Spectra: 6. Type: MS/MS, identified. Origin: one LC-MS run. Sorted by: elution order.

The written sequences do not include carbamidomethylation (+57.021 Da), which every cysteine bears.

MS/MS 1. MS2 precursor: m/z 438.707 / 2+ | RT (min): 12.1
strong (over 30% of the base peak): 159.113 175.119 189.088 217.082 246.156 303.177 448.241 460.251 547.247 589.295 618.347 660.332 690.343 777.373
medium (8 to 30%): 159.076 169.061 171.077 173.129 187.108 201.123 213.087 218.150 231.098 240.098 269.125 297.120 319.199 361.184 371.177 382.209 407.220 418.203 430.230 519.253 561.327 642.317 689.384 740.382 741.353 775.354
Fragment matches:
mz,ion
175.119,y1
303.177,y2
418.203,y3
547.247,y4
660.332,y5
775.354,y6
217.082,b2
642.317,y5-H2O
189.088,a2
Ranked matches:
- TDLEDQR	high
Likely interfering peptide: VSTEVDAR, charge 2, m/z 438.73; its peaks: b2 187.108, y2 246.156, y3 361.184, y4 460.251, y5 589.295, y6 690.343, y7 777.373

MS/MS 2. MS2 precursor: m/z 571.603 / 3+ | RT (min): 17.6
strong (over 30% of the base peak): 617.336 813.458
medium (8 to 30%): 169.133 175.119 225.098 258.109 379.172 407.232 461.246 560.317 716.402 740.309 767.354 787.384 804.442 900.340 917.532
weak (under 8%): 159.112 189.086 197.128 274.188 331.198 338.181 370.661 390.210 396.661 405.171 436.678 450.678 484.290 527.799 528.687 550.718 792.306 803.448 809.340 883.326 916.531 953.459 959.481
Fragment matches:
mz,ion
175.119,y1
390.210,y3
461.246,y4
560.317,y5
617.336,y6
716.402,y7
813.458,y8
407.232,y8++
740.309,b6
370.661,b6++
900.340,b7
450.678,b7++
883.326,b7-NH3
169.133,internal PV-CO
197.128,internal PV
Ranked matches:
- ICHTNNCPVGVASQR	high

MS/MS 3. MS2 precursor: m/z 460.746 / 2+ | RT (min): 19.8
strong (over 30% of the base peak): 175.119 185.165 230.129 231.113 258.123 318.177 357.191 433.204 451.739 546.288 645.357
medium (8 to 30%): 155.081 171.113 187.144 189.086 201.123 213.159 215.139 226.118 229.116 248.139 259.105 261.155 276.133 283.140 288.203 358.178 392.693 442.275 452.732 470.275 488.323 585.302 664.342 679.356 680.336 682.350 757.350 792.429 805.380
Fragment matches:
mz,ion
261.155,y2
318.177,y3
433.204,y4
546.288,y5
645.357,y6
792.429,y7
276.133,b2
258.123,b2-H2O
259.105,b2-NH3
357.191,b3-H2O
358.178,b3-NH3
470.275,b4-H2O
585.302,b5-H2O
757.350,b7-NH3
248.139,a2
451.739,prec-H2O++
185.165,internal VI-CO
201.123,internal ID-CO
213.159,internal VI
229.116,internal ID
Ranked matches:
- QFVIDGNK	high

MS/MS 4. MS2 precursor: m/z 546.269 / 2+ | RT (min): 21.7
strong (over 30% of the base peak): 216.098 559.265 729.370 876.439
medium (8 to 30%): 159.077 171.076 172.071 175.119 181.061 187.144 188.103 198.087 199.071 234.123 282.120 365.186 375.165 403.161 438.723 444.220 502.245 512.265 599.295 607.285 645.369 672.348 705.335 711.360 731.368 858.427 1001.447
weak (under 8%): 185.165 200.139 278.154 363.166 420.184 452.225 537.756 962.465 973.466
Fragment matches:
mz,ion
278.154,y2
365.186,y3
502.245,y4
559.265,y5
672.348,y6
729.370,y7
876.439,y8
438.723,y8++
216.098,b2
363.166,b3
420.184,b4
711.360,y7-H2O
858.427,y8-H2O
198.087,b2-H2O
199.071,b2-NH3
403.161,b4-NH3
188.103,a2
537.756,prec-NH3++
282.120,internal GHS
Ranked matches:
- TNFGIGHSMK	high

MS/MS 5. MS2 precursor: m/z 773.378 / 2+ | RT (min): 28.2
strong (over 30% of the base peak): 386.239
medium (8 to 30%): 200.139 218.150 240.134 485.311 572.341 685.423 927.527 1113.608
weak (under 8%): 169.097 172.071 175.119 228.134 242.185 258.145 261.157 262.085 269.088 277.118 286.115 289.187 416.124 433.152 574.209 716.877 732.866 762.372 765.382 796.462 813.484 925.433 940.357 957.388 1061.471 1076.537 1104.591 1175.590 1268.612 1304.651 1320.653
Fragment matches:
mz,ion
218.150,y2
289.187,y3
386.239,y4
485.311,y5
572.341,y6
685.423,y7
813.484,y8
927.527,y9
1113.608,y10
172.071,b2
286.115,b3
433.152,b4
200.139,y2-H2O
796.462,y8-NH3
269.088,b3-NH3
416.124,b4-NH3
957.388,b8-NH3
169.097,internal PA
240.134,internal PAA
262.085,internal NM[+15.9949]
Ranked matches:
- GNNM[+15.9949]WNQLSVPAAK	high

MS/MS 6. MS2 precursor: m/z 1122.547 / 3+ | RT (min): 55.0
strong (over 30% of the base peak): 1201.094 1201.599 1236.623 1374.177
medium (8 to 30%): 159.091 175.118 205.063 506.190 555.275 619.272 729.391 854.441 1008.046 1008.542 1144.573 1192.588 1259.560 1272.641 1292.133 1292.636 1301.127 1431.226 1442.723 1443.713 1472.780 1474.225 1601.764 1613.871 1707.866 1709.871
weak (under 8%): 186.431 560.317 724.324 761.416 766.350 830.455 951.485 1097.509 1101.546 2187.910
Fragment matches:
mz,ion
175.118,y1
560.317,y5
951.485,y8
1442.723,y12
1201.094,y22++
1236.623,y23++
1374.177,y25++
1474.225,y27++
205.063,b2
506.190,b5
619.272,b6
766.350,b7
1097.509,y9-NH3
1192.588,y22-NH3++
1292.133,y24-NH3++
555.275,b6-CH4SO
1201.599,y22++ isotope
1292.636,y24-NH3++ isotope
Ranked matches:
- GM[+15.9949]VDSLFQAPTGTGTHHAVLQSYEYVSQGLR	fairly high

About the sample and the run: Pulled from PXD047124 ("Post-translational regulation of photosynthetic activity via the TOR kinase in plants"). Organism: Nicotiana benthamiana. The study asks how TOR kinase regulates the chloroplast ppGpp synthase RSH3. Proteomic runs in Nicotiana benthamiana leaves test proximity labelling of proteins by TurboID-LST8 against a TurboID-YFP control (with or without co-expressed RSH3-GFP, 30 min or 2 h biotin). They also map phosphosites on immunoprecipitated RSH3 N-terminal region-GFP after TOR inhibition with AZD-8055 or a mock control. Sample conditions: material: leaf; treatment: biotin labelling; time: 2 h; extract: streptavidin enrichment of biotinylated proteins. Enzyme used for proteolysis: trypsin. Fragmentation was carried out by HCD, with Q Exactive as the instrument.